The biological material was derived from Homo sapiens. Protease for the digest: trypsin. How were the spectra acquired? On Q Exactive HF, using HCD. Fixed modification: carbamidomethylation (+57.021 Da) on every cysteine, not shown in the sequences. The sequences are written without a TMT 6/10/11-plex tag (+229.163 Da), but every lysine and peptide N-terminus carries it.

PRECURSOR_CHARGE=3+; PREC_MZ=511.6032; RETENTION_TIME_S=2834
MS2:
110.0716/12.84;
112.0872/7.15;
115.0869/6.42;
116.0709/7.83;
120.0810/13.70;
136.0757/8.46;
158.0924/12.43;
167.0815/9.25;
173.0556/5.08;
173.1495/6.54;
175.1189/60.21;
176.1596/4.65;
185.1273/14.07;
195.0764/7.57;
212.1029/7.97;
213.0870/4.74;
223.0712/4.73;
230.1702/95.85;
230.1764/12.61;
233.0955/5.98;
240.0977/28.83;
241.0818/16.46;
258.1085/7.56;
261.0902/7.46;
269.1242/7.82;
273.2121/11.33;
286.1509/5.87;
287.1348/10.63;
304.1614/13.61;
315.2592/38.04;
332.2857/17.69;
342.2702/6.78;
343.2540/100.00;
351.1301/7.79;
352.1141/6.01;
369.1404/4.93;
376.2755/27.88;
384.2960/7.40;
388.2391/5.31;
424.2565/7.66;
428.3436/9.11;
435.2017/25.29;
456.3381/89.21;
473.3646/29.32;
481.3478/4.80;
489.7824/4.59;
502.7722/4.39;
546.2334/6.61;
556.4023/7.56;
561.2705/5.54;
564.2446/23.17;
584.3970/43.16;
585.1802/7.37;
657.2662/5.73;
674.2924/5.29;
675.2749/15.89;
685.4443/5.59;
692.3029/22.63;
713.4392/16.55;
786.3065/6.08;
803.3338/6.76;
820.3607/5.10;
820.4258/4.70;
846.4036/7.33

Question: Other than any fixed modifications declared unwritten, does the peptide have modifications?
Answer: Nope.

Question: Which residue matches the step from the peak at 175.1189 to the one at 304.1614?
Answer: A gap of 129.0425 fits glutamate (E), residue mass 129.0426.

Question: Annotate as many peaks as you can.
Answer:
mz,ion
175.1189,y1
304.1614,y2
435.2017,y3
564.2446,y4
692.3029,y5
820.3607,y6
343.2540,b1
456.3381,b2
584.3970,b3
713.4392,b4
158.0924,y1-NH3
286.1509,y2-H2O
287.1348,y2-NH3
546.2334,y4-H2O
674.2924,y5-H2O
675.2749,y5-NH3
803.3338,y6-NH3
315.2592,a1
428.3436,a2
556.4023,a3
685.4443,a4
233.0955,EM-CO internal
240.0977,QE-H2O internal
258.1085,QE internal
261.0902,EM internal
112.0872,immonium R-NH3
230.1702,cleaved tag

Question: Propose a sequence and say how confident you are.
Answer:
1. ILQEQQEMER (confident, 99%)

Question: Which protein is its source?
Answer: Harmonin (USH1C, Q9Y6N9), residues 330 to 339.

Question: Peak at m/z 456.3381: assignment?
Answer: The peak at m/z 456.3381 belongs to b2, i.e. the first 2 residues (IL), charge 1+.

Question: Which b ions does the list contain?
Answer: b1, b2, b3 and b4.